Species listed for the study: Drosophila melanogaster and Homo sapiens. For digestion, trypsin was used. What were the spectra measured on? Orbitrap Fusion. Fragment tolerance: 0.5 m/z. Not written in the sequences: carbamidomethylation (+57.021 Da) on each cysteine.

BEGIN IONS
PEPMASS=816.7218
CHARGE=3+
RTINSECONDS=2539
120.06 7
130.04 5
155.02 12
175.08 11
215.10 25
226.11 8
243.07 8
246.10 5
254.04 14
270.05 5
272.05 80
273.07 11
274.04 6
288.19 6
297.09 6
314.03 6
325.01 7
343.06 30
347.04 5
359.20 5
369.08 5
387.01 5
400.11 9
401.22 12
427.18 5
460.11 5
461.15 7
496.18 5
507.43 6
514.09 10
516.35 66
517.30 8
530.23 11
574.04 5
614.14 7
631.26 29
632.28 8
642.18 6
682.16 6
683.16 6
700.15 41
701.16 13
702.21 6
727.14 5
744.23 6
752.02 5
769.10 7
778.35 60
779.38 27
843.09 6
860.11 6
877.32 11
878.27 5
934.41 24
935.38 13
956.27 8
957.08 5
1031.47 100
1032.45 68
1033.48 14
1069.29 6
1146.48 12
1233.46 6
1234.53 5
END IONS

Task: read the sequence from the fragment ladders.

A neutral mass of 2447.144 Da follows from the precursor at m/z 816.7218 with charge 3+.

With water plus a proton (19.018) as the starting point, the y ladder from the C-terminus reads:
y1 175.08: +156.06 = R
y2 288.19: +113.11 = L/I
y3 401.22: +113.03 = L/I
y4 530.23: +129.01 = E
y5 631.26: +101.03 = T
y6 778.35: +147.09 = F
y7 877.32: +98.97 = V
y8 934.41: +57.09 = G
y9 1031.47: +97.06 = P
y10 1146.48: +115.01 = D
y11 1233.46: +86.98 = S
Intact peptide (MH+) less the final y ion: 1214.69 = a gap that this step does not resolve

b series, N-terminal end first, starting from the mass of a proton (1.007):
b2 215.10: +214.09 = a gap that fits D + V, or L/I + T (order open)
b3 272.05: +56.95 = G
b4 343.06: +71.01 = A
b5 400.11: +57.05 = G
b6 514.09: +113.98 = N
b7 700.15: +186.06 = W
b8 860.11: +159.96 = C(+57.02)

b 860.11 plus y 1233.46 differs from the neutral mass plus two protons by 355.59 = a gap that this step does not resolve

Together the steps give [214.09]GAGNWC[355.59]SDPGVFTELLR, with each open stretch written as its mass. Any L could be I.

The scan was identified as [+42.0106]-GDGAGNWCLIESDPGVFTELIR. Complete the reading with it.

Gap 214.09 -> [+42.0106]-GD (214.059)
Gap 355.59 -> LIE (355.211)
The whole peptide comes to 2447.143 Da, against 2447.144 measured.

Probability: 99%
Labelled peaks: immonium F (120.06); y1 (175.08); b2 (215.10); b3-H2O (254.04); y2-H2O (270.05); b3 (272.05); y2 (288.19); b4-H2O (325.01); b4 (343.06); b5 (400.11); y3 (401.22); b6-H2O (496.18); b6 (514.09); y9^2 (516.35); y4 (530.23); y5 (631.26); y5 13C (632.28); b7-H2O (682.16); b7 (700.15); b7 13C (701.16); y6 (778.35); y6 13C (779.38); b8-NH3 (843.09); b8 (860.11); y7 (877.32); y7 13C (878.27); y8 (934.41); y8 13C (935.38); b9-NH3 (956.27); b9-NH3 13C (957.08); y9 (1031.47); y9 13C (1032.45); b10-NH3 (1069.29); y10 (1146.48); y11 (1233.46); y11 13C (1234.53)